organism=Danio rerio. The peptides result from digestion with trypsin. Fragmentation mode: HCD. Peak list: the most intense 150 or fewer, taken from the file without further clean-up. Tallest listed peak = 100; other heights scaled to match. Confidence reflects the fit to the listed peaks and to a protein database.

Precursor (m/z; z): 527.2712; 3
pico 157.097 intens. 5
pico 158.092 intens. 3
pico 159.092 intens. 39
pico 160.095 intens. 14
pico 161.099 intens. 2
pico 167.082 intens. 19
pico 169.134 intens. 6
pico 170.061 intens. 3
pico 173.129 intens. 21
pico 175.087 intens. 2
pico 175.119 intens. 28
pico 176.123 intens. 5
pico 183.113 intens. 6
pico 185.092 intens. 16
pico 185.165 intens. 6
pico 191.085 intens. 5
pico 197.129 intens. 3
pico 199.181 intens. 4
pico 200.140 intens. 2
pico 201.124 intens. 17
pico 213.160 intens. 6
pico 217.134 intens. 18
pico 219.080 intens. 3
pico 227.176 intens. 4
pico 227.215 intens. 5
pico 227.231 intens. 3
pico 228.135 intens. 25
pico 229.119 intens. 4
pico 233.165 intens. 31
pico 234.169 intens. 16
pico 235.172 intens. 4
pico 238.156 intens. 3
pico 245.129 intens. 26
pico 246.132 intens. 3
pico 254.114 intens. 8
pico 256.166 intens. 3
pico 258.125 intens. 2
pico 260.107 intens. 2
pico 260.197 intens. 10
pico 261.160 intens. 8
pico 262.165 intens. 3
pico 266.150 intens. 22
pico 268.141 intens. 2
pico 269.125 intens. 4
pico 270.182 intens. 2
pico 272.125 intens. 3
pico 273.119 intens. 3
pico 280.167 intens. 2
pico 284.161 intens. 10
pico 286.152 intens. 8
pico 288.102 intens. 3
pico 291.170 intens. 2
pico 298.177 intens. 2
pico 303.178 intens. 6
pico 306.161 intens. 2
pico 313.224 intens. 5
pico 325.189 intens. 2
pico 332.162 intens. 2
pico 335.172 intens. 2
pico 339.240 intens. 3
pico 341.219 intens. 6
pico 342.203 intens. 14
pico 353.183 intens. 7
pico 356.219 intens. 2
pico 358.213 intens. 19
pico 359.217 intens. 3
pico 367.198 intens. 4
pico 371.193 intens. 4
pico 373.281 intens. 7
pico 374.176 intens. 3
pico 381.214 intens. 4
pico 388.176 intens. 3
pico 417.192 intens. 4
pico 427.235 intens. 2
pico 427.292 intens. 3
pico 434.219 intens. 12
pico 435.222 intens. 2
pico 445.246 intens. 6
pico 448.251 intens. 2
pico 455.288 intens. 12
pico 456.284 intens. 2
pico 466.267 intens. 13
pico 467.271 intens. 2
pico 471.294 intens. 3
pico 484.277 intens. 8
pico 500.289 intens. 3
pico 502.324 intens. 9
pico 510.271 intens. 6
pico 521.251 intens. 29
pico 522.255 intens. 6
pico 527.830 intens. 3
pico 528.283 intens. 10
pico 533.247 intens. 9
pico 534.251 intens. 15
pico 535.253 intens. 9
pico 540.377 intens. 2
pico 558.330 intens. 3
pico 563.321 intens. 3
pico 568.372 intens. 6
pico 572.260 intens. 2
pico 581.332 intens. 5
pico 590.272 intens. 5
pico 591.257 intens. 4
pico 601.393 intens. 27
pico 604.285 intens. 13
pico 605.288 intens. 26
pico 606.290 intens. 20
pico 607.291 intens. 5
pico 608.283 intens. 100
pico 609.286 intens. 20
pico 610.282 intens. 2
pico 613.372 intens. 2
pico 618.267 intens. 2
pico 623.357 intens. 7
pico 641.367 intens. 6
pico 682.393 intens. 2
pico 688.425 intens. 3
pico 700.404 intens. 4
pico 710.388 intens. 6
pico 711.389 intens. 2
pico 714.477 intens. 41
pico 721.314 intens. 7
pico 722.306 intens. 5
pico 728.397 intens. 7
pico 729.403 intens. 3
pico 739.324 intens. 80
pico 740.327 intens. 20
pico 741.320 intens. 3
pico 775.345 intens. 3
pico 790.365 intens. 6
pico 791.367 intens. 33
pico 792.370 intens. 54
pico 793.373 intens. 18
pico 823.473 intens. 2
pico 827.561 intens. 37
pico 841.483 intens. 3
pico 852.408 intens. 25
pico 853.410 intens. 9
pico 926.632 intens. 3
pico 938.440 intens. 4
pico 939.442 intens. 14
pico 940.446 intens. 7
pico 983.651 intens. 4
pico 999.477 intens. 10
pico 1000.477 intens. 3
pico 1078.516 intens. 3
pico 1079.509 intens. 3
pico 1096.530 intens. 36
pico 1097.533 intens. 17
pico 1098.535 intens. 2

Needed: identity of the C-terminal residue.
R, that is, arginine.

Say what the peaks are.
- 608.283: y5
- 739.324: y6
- 1096.530: y9
- 521.251: y4
- 175.119: y1
- 852.408: y7
- 266.150: internal PSV-H2O
- 173.129: a2
- 609.286: y5 isotope
- 740.327: y6 isotope
- 358.213: internal PFL
- 1097.533: y9 isotope
- 201.124: b2
- 466.267: b5-H2O
- 434.219: y3
- 528.283: internal PSVPF
- 999.477: y8
- 284.161: internal PSV
- 853.410: y7 isotope
- 254.114: internal SPS-H2O
- 286.152: y2-NH3
- 484.277: b5
- 728.397: b7
- 721.314: y6-H2O
- 710.388: b7-H2O
- 303.178: y2
- 641.367: internal PSVPFL
- 183.113: b2-H2O
- 522.255: y4 isotope
- 590.272: y5-H2O
- 581.332: b6
- 176.123: y1 isotope
- 371.193: internal SPSV
- 367.198: b4-H2O
- 591.257: y5-NH3
- 381.214: internal PSVP
- 700.404: a7
- 417.192: y3-NH3
- 1000.477: y8 isotope
- 1079.509: y9-NH3
- 563.321: b6-H2O
- 1078.516: y9-H2O
- 158.092: y1-NH3
- 272.125: internal SPS
- 359.217: internal PFL isotope
- 729.403: b7 isotope
- 841.483: b8
- 1098.535: y9 2nd isotope
- 711.389: b7-H2O isotope
- 280.167: b3-H2O
- 456.284: a5
- 298.177: b3
- 467.271: b5-H2O isotope
- 332.162: internal LMS
- 823.473: b8-H2O
- 270.182: a3
- 435.222: y3 isotope

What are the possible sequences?
ISPSVPFLMSSMQR, high
Another precursor seems to contribute: AGVLLVEILK [z=2] - b3 228.135, y2 260.197, b4 341.219, y3 373.281, y4 502.324, y5 601.393, y6 714.477, y7 827.561, y8 926.632, y9 983.651